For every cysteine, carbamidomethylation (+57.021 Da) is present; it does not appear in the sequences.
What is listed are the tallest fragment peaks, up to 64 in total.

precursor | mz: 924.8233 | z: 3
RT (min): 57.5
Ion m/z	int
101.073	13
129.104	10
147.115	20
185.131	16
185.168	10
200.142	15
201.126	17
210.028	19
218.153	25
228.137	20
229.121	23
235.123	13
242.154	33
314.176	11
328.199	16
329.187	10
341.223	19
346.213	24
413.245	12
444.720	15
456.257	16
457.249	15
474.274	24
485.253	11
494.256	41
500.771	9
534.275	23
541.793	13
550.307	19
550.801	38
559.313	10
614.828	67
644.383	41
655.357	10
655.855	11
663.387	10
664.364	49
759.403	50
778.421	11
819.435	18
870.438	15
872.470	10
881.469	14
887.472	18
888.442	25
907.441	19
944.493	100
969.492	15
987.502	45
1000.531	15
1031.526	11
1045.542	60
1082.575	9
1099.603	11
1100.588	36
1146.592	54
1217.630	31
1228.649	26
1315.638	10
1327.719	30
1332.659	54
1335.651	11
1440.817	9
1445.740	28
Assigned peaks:
- y1, 147.12
- y2, 218.15
- y3, 346.21
- y4, 474.27
- y6, 644.38
- y7, 759.40
- y8, 887.47
- y9, 944.49
- y10, 1045.54
- y11, 1146.59
- y12, 1217.63
- y13, 1332.66
- y14, 1445.74
- b2, 229.12
- b5, 534.28
- b8, 888.44
- b8^2+, 444.72
- b9, 987.50
- b9^2+, 494.26
- b10, 1100.59
- b10^2+, 550.80
- b11, 1228.65
- b11^2+, 614.83
- b12, 1327.72
- b12^2+, 664.36
- b13, 1440.82
- b14^2+, 778.42
- y1-18, 129.10
- y2-18, 200.14
- y3-17, 329.19
- y4-17, 457.25
- y8-17, 870.44
- y13-17, 1315.64
- b9-18, 969.49
- b9-18^2+, 485.25
- b10-18, 1082.58
- b10-18^2+, 541.79
- b12-18^2+, 655.36
- b12-17^2+, 655.86
- a2, 201.13
- internal-QV, 228.14
- internal-PH, 235.12
- internal-LQ, 242.15
- internal-VLQ, 341.22
- immonium Q, 101.07
Shortlist:
* EVPHAPQEVLQVIDATTGQN[+0.9840]GLQQAK [confident, 98%]
Elemental formula: C119H194N34O42
Monoisotopic mass: 2771.4090 Da
Error: +14.1 ppm
Intensity explained: 83%
Cleavages seen: 19 of 25
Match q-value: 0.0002
Protein: Signal recognition particle receptor FtsY (ftsY, A0A1D2KXM9)
Precursor neutral mass: 2771.448 Da

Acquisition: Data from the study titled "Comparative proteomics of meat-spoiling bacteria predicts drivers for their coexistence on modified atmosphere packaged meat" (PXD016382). Cleavage enzyme: trypsin. How were the spectra acquired? On Q Exactive HF-X, using HCD.